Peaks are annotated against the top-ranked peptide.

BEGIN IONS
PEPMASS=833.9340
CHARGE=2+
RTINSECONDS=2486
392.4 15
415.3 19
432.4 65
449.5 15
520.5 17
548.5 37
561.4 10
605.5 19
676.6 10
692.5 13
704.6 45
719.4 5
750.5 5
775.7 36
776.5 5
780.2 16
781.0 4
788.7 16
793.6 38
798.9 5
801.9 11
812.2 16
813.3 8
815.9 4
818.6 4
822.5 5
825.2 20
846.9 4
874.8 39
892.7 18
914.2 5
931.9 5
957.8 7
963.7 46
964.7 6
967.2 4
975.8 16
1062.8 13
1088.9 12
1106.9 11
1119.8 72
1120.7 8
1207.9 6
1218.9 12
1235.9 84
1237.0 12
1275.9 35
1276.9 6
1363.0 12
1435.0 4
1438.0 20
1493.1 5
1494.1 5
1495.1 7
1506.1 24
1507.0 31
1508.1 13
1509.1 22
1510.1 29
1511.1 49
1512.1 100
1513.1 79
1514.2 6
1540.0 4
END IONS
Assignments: 432.4 (y3), 561.4 (y4), 692.5 (y5), 793.6 (y6), 892.7 (y7), 963.7 (y8), 1062.8 (y9), 1119.8 (y10), 1218.9 (y11), 1275.9 (y12), 392.4 (b1), 449.5 (b2), 548.5 (b3), 605.5 (b4), 704.6 (b5), 775.7 (b6), 874.8 (b7), 975.8 (b8), 1106.9 (b9), 1235.9 (b10), 1493.1 (b12), 415.3 (y3-NH3), 957.8 (b8-H2O), 1088.9 (b9-H2O), 520.5 (a3), 676.6 (a5), 1207.9 (a10), 825.2 (parent-H2O 2+), 964.7 (y8 iso1), 1120.7 (y10 iso1), 1237.0 (b10 iso1), 1276.9 (y12 iso1), 1494.1 (b12 iso1)
Proposed sequence: (tmtpro)-SGVGVAVTMEPC(cam)R
P(correct): 99%
Modifications: a TMTpro tag on the N-terminus and carbamidomethylation on C12 | Elemental formula: C63[13C]7H120N18[15N]2O22S2 | Theoretical neutral mass: 1665.8503 Da | Precursor mass error: +1.9 ppm | Cleavages seen: 11 of 12 | Protein match: Kelch-like ECH-associated protein 1 (KEAP1, Q14145) | Residues: 602-614 | Taxon: Homo sapiens

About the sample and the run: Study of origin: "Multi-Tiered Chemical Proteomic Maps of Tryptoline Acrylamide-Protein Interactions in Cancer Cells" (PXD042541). Material from Homo sapiens was analysed. Recorded for this sample: strain: Ramos; material: cells. Digestion of the proteins employed trypsin. Fragmentation was carried out by CID. Fragment m/z values are accurate only to about 0.5.